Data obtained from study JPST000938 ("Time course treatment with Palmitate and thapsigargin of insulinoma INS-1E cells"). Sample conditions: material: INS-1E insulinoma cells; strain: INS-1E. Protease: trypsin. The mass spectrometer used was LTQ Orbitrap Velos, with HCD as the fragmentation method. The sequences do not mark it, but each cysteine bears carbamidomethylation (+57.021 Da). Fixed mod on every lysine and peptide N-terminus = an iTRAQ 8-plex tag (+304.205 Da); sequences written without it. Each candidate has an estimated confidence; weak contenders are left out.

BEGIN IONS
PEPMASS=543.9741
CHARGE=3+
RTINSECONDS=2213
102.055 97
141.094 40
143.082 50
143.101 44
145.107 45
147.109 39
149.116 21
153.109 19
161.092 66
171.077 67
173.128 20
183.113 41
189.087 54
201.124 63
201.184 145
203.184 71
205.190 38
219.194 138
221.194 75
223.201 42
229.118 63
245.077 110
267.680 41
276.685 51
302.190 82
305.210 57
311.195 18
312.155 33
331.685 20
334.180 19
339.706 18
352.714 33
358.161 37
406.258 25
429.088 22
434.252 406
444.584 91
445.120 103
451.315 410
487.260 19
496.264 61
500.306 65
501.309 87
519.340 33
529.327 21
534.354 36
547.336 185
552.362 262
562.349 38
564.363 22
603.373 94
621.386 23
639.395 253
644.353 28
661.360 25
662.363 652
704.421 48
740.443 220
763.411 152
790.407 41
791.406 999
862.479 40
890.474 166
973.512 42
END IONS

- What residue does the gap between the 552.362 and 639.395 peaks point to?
  Taking the difference yields 87.033, in agreement with serine (S), residue mass 87.032.

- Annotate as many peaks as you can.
  102.055 = imm. E, 161.092 = internal-TS-CO, 171.077 = internal-TS-H2O, 173.128 = internal-VT-CO, 183.113 = internal-VT-H2O, 189.087 = internal-TS, 201.124 = internal-VT, 229.118 = internal-LD, 245.077 = internal-DE, 267.680 = y2-H2O 2+, 276.685 = y2 2+, 305.210 = whole tag, 311.195 = y3-H2O 2+, 358.161 = internal-LDE, 406.258 = a1, 434.252 = b1, 451.315 = y1, 519.340 = a2, 529.327 = b2-H2O, 534.354 = y2-H2O, 547.336 = b2, 552.362 = y2, 621.386 = y3-H2O, 639.395 = y3, 644.353 = b3-H2O, 662.363 = b3, 740.443 = y4, 763.411 = a4, 791.406 = b4, 862.479 = a5, 890.474 = b5, 973.512 = b6-H2O

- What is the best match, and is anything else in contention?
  {"ELDEVTSTK": 0.99}

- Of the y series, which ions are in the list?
  y1, y2, y3 and y4.